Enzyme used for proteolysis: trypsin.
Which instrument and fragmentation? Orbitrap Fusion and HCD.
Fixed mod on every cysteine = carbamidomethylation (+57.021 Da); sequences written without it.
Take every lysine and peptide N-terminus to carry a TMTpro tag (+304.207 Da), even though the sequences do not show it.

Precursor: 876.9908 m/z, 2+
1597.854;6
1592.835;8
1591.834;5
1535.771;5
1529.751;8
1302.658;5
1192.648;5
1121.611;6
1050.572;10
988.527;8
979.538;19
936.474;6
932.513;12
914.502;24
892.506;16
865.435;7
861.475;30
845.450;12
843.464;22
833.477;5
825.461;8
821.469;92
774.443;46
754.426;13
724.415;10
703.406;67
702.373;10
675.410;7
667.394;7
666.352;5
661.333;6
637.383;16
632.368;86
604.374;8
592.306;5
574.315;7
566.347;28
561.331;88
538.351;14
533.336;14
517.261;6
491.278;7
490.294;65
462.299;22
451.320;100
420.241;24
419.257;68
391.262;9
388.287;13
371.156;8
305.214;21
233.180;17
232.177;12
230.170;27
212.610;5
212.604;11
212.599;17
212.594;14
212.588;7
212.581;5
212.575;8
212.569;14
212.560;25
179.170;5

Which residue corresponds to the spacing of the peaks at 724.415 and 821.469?
The gap is 97.054, which matches proline (P), residue mass 97.053.

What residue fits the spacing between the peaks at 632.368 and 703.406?
The residue matching the gap of 71.038 is alanine (A), residue mass 71.037.

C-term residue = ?
K, that is, lysine.

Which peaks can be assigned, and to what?
y1	451.32
y2	566.35
y3	637.38
y4	724.42
y5	821.47
y6	892.51
y7	979.54
y8	1050.57
y9	1121.61
y10	1192.65
b1	419.26
b2	490.29
b3	561.33
b4	632.37
b5	703.41
b6	774.44
b7	861.48
b8	932.51
b12	1302.66
b7-H2O	843.46
b8-H2O	914.50
a1	391.26
a2	462.30
a3	533.34
a4	604.37
a5	675.41
a7	833.48
internal PSAD	371.16
cleaved tag	305.21

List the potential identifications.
{"NAAAAASAPSADK": "99%"}
Probably co-isolated: DAM[+15.9949]QYASESK [z=2] - b2 491.28, y2 538.35, y3 667.39, y4 754.43, y5 825.46, y6 988.53